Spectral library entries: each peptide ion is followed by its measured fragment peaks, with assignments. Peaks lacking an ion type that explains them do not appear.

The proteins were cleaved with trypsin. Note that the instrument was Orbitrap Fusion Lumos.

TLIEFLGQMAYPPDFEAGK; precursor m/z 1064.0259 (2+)
187.109 24 y2-NH3
187.144 98 a2
197.129 18 b2-H2O
204.134 25 y2
215.139 123 b2
275.171 41 y3
299.170 21 int(LGQ)
310.141 47 int(PPD)
310.212 25 b3-H2O
328.225 26 b3
332.159 27 int(AYP)
360.157 27 int(PDF)
390.202 45 int(IEF)
404.212 36 y4
429.216 36 int(AYPP)
457.207 49 int(PPDF)
457.271 25 b4
576.337 24 a5
586.252 91 int(PPDFE)
604.342 36 b5
666.302 27 y6
763.359 133 y7
842.402 101 y8-H2O
860.415 999 y8
1023.474 130 y9
Reliability: confident, 99%

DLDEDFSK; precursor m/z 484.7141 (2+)
129.102 343 y1-H2O
130.086 65 y1-NH3
147.112 122 y1
201.123 999 a2
229.120 102 b2
234.145 190 y2
360.104 171 int(DED)
381.214 122 y3
496.238 109 y4
607.269 40 y5-H2O
625.282 184 y5
722.306 57 y6-H2O
740.307 833 y6
Reliability: confident, 99%

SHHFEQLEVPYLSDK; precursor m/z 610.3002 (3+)
169.133 111 int(VP-CO)
183.113 29 int(LS-H2O)
197.128 33 int(VP)
201.123 53 int(LS)
215.139 24 int(LE-CO)
225.098 52 b2
229.119 50 int(EV)
233.128 143 int(PY-CO)
243.134 51 int(LE)
261.123 174 int(PY)
262.137 45 y2
285.135 48 int(HF)
344.148 91 b3-H2O
349.172 235 y3
361.690 167 y6++
362.157 147 b3
374.208 88 int(PYL)
374.662 26 b6-H2O++
396.166 32 int(HFE-H2O)
414.178 39 int(HFE)
444.241 26 y4-H2O
461.238 48 int(PYLS)
462.256 255 y4
496.218 22 b8-NH3++
509.227 101 b4
542.237 70 int(HFEQ)
576.266 128 int(PYLSD)
625.319 202 y5
638.269 291 b5
704.357 68 y6-H2O
722.370 999 y6
738.333 95 a6
749.300 62 b6-NH3
766.329 854 b6
821.440 196 y7
861.396 81 b7-H2O
862.387 30 b7-NH3
879.411 422 b7
932.472 45 y8-H2O
950.484 110 y8
990.441 23 b8-H2O
991.428 36 b8-NH3
1008.454 504 b8
1063.563 23 y9
1187.542 32 b10-NH3
Reliability: confident, 99%

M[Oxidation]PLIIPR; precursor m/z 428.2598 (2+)
112.087 63 immonium R-NH3
175.119 517 y1
181.097 135 b2-CH4SO
217.100 52 a2
245.095 123 b2
255.145 380 y2-NH3
272.172 532 y2
294.181 151 b3-CH4SO
324.228 57 int(PLI)
340.172 28 b3-H2O
358.180 85 b3
368.231 29 y3-NH3
385.256 383 y3
407.266 21 b4-CH4SO
498.341 999 y4
520.349 119 b5-CH4SO
611.422 669 y5
708.475 612 y6
Reliability: confident, 99%

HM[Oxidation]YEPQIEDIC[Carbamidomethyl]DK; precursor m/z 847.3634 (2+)
221.104 502 b2-CH4SO
262.141 320 y2
285.103 465 b2
337.152 170 int(EPQ-H2O)
339.203 177 int(PQI)
355.163 136 int(EPQ)
358.161 188 int(IED)
384.169 249 b3-CH4SO
389.150 96 int(DIC[Carbamidomethyl])
404.160 74 y3-H2O
422.173 858 y3
440.153 152 int(M[Oxidation]YE)
448.167 103 b3
468.247 162 int(EPQI)
513.212 425 b4-CH4SO
535.257 413 y4
559.271 105 y9++
577.210 424 b4
583.273 437 int(PQIED)
650.287 437 y5
738.324 191 b6-CH4SO
761.325 92 y6-H2O
779.329 363 y6
802.321 244 b6
851.411 83 b7-CH4SO
892.411 270 y7
915.410 103 b7
1095.486 214 b9-CH4SO
1117.525 999 y9
1409.645 245 y11
Reliability: confident, 99%

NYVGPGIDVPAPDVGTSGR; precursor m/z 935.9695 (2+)
175.119 21 y1
212.103 48 int(GPG)
213.087 16 int(PD)
250.119 183 a2
268.166 21 int(PGI)
278.114 104 b2
312.156 18 int(DVP)
319.172 12 y3
325.189 15 int(GPGI)
359.170 19 b3-H2O
360.155 11 b3-NH3
377.182 78 b3
381.177 14 int(PAPD)
383.193 124 int(PGID)
477.243 53 y5
480.246 15 int(PAPDV)
482.261 25 int(PGIDV)
559.289 14 y6-NH3
571.256 11 b6-NH3
576.309 311 y6
771.363 41 y8-NH3
788.390 140 y8
859.428 44 y9
938.471 20 y10-H2O
939.458 55 y10-NH3
956.480 999 y10
1037.537 22 y11-H2O
1038.524 19 y11-NH3
1055.548 377 y11
1152.566 11 y12-H2O
1153.557 12 y12-NH3
1170.574 277 y12
1283.660 44 y13
1340.689 56 y14
1437.733 67 y15
1438.746 106 y15 13C
1476.750 31 y16-H2O
1494.764 256 y16
1593.826 37 y17
Reliability: confident, 99%